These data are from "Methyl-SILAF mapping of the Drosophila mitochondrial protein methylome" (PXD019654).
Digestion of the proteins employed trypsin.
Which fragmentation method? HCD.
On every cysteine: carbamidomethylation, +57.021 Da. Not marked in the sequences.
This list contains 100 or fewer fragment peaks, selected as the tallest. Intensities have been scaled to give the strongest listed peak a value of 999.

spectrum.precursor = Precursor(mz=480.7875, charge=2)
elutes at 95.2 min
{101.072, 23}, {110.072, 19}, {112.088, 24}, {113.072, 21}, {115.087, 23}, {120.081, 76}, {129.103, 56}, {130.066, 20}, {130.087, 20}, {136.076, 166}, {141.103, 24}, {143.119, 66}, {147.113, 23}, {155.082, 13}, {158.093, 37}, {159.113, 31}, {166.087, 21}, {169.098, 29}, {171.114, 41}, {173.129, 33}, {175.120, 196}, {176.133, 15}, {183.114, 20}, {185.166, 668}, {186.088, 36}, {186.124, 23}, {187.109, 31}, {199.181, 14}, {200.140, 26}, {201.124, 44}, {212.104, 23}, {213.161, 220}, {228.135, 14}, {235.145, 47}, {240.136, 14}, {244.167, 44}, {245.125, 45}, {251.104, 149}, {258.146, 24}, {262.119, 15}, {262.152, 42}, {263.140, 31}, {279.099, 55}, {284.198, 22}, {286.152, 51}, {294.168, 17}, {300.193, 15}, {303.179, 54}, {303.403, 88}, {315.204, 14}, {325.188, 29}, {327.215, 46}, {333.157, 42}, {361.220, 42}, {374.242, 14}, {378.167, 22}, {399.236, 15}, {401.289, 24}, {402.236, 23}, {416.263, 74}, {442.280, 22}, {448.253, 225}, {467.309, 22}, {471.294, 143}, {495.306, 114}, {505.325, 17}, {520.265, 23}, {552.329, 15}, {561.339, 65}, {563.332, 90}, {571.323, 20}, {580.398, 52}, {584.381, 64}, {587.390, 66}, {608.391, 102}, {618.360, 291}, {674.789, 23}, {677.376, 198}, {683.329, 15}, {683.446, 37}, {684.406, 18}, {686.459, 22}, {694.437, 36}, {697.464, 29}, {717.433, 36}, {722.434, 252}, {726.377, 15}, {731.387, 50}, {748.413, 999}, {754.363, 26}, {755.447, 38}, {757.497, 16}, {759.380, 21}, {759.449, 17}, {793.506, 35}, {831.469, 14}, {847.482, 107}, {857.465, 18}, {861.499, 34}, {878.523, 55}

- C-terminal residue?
  Arginine [R].

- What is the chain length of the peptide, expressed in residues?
  8 residues long.

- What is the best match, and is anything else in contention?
  LVANFLQR (99%)

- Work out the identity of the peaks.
  101.072 -> Q immonium | 112.088 -> R-NH3 immonium | 120.081 -> F immonium | 143.119 -> internal VA-CO | 158.093 -> y_1-NH3 | 171.114 -> internal VA | 175.120 -> y_1 | 185.166 -> a_2 | 186.088 -> internal AN | 213.161 -> b_2 | 262.119 -> internal NF | 284.198 -> b_3 | 286.152 -> y_2-NH3 | 303.179 -> y_2 | 333.157 -> internal ANF | 399.236 -> y_3-NH3 | 416.263 -> y_3 | 563.332 -> y_4 | 677.376 -> y_5 | 731.387 -> y_6-NH3 | 748.413 -> y_6 | 847.482 -> y_7

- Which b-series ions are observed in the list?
  b2 and b3.

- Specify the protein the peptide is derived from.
  SD07787p (Mipep, Q8T8Q1), residues 662 to 669.